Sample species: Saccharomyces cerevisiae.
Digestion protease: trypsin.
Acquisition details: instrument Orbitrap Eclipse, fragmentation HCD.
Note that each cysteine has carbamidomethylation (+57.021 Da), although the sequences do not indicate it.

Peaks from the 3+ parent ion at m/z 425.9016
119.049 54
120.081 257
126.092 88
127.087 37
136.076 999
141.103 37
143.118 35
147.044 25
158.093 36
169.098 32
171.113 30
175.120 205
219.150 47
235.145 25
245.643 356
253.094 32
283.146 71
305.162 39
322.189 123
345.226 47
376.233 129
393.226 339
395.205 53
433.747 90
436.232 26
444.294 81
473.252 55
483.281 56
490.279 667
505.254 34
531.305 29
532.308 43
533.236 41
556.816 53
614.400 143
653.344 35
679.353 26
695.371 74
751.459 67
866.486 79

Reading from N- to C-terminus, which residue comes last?
Arginine, symbol R.

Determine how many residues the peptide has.
It has 9 residues.

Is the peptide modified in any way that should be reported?
Yes, the peptide carries acetylation on K6 and acetylation on K8.

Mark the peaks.
| m/z | ion |
|---|---|
| 175.12 | y1 |
| 345.23 | y2 |
| 444.29 | y3 |
| 614.40 | y4 |
| 751.46 | y5 |
| 376.23 | y5^2 |
| 866.49 | y6 |
| 433.75 | y6^2 |
| 483.28 | y7^2 |
| 556.82 | y8^2 |
| 158.09 | y1-17 |
| 283.15 | a2 |
| 253.09 | int. DH |
| 120.08 | F immonium |
| 126.09 | K(ac)-17 immonium |
| 136.08 | Y immonium |
| 143.12 | K(ac) immonium |

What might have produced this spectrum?
YFVDHK[Acetyl]VK[Acetyl]R (very likely, 90%)

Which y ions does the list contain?
y1, y2, y3, y4, y5, y6, y7 and y8.

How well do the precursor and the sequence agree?
m/z (calc) = 425.8997; error = +4.6 ppm.

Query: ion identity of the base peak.
Peak at m/z 136.076, assigned Y immonium: the immonium ion of tyrosine.